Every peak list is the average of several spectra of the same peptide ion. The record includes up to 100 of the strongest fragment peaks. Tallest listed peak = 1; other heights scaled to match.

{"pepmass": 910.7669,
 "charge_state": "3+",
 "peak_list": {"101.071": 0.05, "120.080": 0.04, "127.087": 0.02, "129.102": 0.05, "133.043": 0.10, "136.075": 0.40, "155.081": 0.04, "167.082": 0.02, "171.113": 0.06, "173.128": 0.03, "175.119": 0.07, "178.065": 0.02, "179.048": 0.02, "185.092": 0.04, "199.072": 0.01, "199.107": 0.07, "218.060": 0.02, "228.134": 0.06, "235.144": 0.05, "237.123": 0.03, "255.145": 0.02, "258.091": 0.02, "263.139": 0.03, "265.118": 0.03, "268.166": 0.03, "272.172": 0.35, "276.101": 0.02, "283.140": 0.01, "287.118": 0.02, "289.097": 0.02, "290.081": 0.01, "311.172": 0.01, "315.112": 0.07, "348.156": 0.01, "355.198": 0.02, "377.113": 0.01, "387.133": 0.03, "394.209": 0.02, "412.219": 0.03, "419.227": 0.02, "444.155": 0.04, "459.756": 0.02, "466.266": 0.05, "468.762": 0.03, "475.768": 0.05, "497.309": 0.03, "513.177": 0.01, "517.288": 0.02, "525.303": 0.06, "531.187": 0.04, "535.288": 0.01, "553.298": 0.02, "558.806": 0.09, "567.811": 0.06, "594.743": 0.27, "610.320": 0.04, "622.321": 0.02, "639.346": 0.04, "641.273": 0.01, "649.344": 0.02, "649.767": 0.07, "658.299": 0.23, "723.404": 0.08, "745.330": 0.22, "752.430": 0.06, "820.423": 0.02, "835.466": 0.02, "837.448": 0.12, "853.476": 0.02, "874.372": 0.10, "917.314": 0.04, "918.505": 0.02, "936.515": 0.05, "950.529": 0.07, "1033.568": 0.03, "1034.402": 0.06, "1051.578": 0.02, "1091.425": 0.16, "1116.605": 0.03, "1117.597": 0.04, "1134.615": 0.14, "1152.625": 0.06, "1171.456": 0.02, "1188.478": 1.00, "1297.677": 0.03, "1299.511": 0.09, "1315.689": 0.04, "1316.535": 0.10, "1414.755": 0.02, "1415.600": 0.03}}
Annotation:
1188.48 y10
136.08 immonium Y
272.17 y2
594.74 y10++
658.30 y5
745.33 y6
1091.43 y9
1134.62 b12-H2O
837.45 b9
1316.54 y11
874.37 y7
133.04 immonium C(cam)
1299.51 y11-NH3
723.40 b8
649.77 y11-H2O++
315.11 int PGC[Carbamidomethyl]
950.53 b10
175.12 y1
199.11 b2
525.30 a6
171.11 a2
1034.40 y8
228.13 int IN
1152.63 b12
235.14 int YV-CO
466.27 b5
101.07 immonium Q
444.16 int PGC[Carbamidomethyl]E
155.08 int PG
1315.69 b13
185.09 int SP
531.19 int PGC[Carbamidomethyl]ES
610.32 b7
412.22 int PGLSG
265.12 int TY
263.14 int YV
237.12 int TY-CO
1033.57 b11-H2O
1297.68 b13-H2O
1415.60 y12
268.17 a3
387.13 int PC[Carbamidomethyl]E
553.30 b6
1171.46 y10-NH3
255.15 y2-NH3
258.09 int PC[Carbamidomethyl]
218.06 int GC[Carbamidomethyl]
355.20 int PGLS
1051.58 b11
820.42 b9-NH3
127.09 int PG-CO
1414.76 b14
167.08 int SP-H2O
535.29 b6-H2O
290.08 int C[Carbamidomethyl]E
641.27 y5-NH3
283.14 int QPG
377.11 int C[Carbamidomethyl]ES
Suggested sequence: PTPGLSGINLTTYVQPGC[Carbamidomethyl]ESPC[Carbamidomethyl]EPR, probability 0.99
Modifications: carbamidomethylation on C18 and carbamidomethylation on C22; Chemical formula: C116H184N32O40S2; Monoisotopic mass: 2729.2789 Da; Share of listed intensity explained: 84%; Backbone bonds with an ion: 19 of 24; Order not shown by the fragments: P1-T2, P3-L5, P21-E23

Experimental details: The specimen is from Homo sapiens. These are HCD spectra.